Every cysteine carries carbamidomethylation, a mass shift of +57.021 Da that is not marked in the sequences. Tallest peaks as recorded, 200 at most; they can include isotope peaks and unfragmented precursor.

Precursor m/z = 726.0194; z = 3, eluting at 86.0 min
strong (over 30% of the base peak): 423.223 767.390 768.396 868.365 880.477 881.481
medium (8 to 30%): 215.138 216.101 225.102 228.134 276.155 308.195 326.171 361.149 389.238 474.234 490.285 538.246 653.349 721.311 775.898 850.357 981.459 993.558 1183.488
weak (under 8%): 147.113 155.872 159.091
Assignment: WEPPLDDGGSEIINYTLEK
How sure: 0.90
Chemical formula: C98H146N22O34; Error: -0.4 ppm; Bond coverage: 8 of 18; Source protein: Titin (Ttn, A2ASS6); Location: 16611-16629; Protein's organism: Mus musculus; Order not fixed by the main ion series: W1-E11
Fragment ions:
y1+ 147.11
imm(W) 159.09
int. TL 215.14
int. IN 228.13
y2+ 276.16
int. PPL 308.20
int. PLD 326.17
y3+ 389.24
int. PPLD 423.22
y4+ 490.29
int. PPLDD 538.25
y5+ 653.35
y6+ 767.39
y6+ 13C 768.40
y7+ 880.48
y7+ 13C 881.48
y8+ 993.56
b11+ 1183.49

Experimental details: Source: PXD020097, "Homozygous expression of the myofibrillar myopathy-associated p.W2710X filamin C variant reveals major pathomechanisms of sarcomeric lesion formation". The biological source of the sample is Mus musculus. The sample: material: soleus muscle fiber sarcoplasm, laser-microdissected; extract: tryptic digest. Proteins were cut into peptides with trypsin. The data come from Q Exactive.